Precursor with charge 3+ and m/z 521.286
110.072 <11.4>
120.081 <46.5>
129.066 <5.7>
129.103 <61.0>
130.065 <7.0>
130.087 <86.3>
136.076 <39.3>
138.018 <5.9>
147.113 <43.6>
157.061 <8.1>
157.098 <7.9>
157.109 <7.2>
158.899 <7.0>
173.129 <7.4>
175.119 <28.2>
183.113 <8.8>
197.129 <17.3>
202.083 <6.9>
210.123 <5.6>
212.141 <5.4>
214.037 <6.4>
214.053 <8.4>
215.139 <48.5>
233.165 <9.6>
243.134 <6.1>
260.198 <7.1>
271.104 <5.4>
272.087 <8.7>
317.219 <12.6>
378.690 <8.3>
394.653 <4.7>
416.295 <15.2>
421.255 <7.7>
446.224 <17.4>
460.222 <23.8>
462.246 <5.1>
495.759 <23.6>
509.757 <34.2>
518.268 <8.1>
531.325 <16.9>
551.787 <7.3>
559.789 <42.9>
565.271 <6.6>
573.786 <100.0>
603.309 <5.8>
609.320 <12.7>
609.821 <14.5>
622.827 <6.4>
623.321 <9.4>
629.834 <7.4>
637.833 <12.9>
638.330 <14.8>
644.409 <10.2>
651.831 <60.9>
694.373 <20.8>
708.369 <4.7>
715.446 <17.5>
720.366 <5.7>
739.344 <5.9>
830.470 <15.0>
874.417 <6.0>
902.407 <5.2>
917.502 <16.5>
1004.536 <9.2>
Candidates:
1. RRPWC(cam)YVQVGLK [secure]
Modified residues: carbamidomethylation on C5 | Share of listed intensity explained: 47% | Bonds covered: 8 of 11 | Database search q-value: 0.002 | Protein match: Urokinase-type plasminogen activator (PLAU, P00749) | Species: Homo sapiens | Precursor neutral mass: 1560.836 Da | Order not fixed by the main ion series: P3-C5
Fragment matches: 573.786: b(8)++, 130.087: y(1)-NH3, 129.103: y(1)-H2O, 651.831: b(10)++, 147.113: y(1), 136.076: immonium Y, 509.757: b(7)++, 460.222: b(6)++, 317.219: y(3), 623.321: b(9)++, 378.690: b(5)++, 157.098: internal VG, 157.109: b(2)++, 260.198: y(2), 565.271: b(8)-NH3++, 739.344: b(5)-NH3, 902.407: b(6)-NH3, 708.369: b(11)++

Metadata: Sample origin: Homo sapiens. The sample: strain: MDA-MB-231; material: conditioned medium (secretome); health: breast cancer; time: 48 h conditioning. Digested with trypsin. MS instrument: Q Exactive HF.